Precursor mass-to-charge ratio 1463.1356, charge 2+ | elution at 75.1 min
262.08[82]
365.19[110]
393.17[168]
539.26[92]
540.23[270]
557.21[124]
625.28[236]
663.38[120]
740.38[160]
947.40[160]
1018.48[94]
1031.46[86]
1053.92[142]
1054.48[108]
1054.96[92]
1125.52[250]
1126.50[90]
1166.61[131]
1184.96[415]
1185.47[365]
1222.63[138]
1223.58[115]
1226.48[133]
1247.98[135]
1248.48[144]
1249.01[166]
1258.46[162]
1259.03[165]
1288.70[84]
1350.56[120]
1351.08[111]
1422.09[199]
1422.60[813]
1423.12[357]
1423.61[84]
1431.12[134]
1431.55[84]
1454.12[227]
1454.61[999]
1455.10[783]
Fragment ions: prec-H2O 2+ at 1454.61 | y12 at 1422.60 | prec-NH3 2+ at 1455.10 | y21 2+ at 1184.96 | b5-NH3 at 540.23 | y5 at 625.28 | b4-NH3 at 393.17 | y22 2+ at 1258.46 | y6 at 740.38 | b5 at 557.21 | y24 2+ at 1350.56 | b5-H2O at 539.26 | y8 at 1031.46 | y2 at 262.08
Proposed sequence: QPAIM(+15.99)PGQSYGLEDGSC(+57.02)SYKDFSESR (confidence 90%)
Mods: oxidation on M5 and carbamidomethylation on C17; Chemical formula: C123H185N33O46S2; Calculated mass: 2924.2593 Da; Share of listed intensity explained: 53%; Bonds covered: 8 of 25; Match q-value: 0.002; Neutral mass: 2924.257 Da; Order taken from the database: Q1-P2, A3-I4, P6-D14, G15-S18, Y19-K20, F22-E24, S25-R26

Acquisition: Derived from Homo sapiens. The peptides result from digestion with trypsin. MS/MS on Orbitrap Fusion Lumos, fragmentation by HCD. The fragment scans are low resolution (about ±0.5 m/z).